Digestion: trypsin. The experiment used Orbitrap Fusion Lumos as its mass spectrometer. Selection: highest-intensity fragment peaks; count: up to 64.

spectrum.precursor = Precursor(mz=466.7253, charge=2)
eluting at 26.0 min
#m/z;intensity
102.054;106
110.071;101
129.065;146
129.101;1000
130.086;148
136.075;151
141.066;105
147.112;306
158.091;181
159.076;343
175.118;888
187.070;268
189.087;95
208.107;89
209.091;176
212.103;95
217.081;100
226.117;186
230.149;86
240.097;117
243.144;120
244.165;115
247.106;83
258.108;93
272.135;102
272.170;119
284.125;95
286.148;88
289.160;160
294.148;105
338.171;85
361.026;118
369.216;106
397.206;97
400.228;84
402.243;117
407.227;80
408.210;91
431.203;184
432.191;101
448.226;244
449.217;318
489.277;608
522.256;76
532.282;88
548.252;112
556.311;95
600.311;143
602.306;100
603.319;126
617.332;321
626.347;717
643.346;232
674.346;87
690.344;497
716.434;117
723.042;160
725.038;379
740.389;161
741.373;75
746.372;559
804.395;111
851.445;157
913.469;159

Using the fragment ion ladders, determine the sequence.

The precursor appears at m/z 466.7253 with charge 2+; its neutral mass is 931.436 Da.

With water plus a proton (19.018) as the starting point, the y ladder from the C-terminus reads:
y1 175.118: +156.100 = R
y2 289.160: +114.042 = N
y3 402.243: +113.083 = L/I
y4 489.277: +87.034 = S
y5 617.332: +128.055 = Q
y6 746.372: +129.040 = E
Spacing between the final y ion and MH+: 186.07 = a gap that may be W, or A + D, or E + G (this step gives no order)

Partial sequence: <186.07>EQSLNR. L is written for L/I.

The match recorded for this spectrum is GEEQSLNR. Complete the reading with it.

GE accounts for the 186.07 gap (calc. 186.064).
Peptide mass: 931.436 Da (calculated).

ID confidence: 99%
Annotation: 102.054 -> immonium E | 158.091 -> y1-NH3 | 159.076 -> a2 | 175.118 -> y1 | 187.070 -> b2 | 272.135 -> y2-NH3 | 289.160 -> y2 | 402.243 -> y3 | 489.277 -> y4 | 600.311 -> y5-NH3 | 617.332 -> y5 | 746.372 -> y6